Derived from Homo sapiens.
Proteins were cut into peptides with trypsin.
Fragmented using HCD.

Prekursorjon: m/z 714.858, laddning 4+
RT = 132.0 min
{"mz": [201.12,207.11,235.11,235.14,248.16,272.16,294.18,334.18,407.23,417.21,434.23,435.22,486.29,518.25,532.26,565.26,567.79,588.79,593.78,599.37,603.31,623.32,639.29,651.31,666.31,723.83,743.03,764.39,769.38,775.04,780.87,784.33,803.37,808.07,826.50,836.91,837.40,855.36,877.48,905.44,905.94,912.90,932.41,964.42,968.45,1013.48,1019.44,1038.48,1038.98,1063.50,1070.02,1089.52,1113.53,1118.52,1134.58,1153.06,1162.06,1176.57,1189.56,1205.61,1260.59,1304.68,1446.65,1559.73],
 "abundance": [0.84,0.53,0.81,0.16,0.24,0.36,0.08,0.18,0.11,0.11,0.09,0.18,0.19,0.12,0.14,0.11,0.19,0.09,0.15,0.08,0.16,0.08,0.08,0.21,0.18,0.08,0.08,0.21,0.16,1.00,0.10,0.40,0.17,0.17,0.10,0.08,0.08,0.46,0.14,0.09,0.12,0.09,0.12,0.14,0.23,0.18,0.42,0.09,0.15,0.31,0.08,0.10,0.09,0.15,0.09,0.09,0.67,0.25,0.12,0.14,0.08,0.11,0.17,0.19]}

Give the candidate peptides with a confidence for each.
TVAYVPSISEHILGEAAVSEHTMGETK (high)

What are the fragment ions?
201.12 (b(2)+), 207.11 (AY-CO internal), 235.11 (AY internal), 248.16 (y(2)+), 272.16 (b(3)+), 334.18 (VAY internal), 407.23 (a(4)+), 417.21 (b(4)-H2O+), 434.23 (y(4)+), 435.22 (b(4)+), 565.26 (y(5)+), 651.31 (PSISEH internal), 666.31 (y(6)+), 723.83 (y(14)++), 775.04 (y(22)+++), 803.37 (y(7)+), 808.07 (y(23)+++), 836.91 (y(16)++), 905.44 (y(17)++), 905.94 (y(17)++ M+1), 932.41 (y(8)+), 1013.48 (y(19)++), 1019.44 (y(9)+), 1070.02 (y(20)++), 1113.53 (y(21)++), 1118.52 (y(10)+), 1153.06 (y(22)-H2O++), 1162.06 (y(22)++), 1260.59 (y(12)+), 1446.65 (y(14)+), 1559.73 (y(15)+)
Further peaks fit a co-eluting peptide: SLDWHPNNVLLAAGSC(+57.02)DFK (3+), giving 294.18 (y(2)+), 639.29 (b(5)+), 784.33 (y(7)+), 855.36 (y(8)+), 964.42 (b(8)+), 968.45 (y(9)+), 1063.50 (b(9)+), 1176.57 (b(10)+)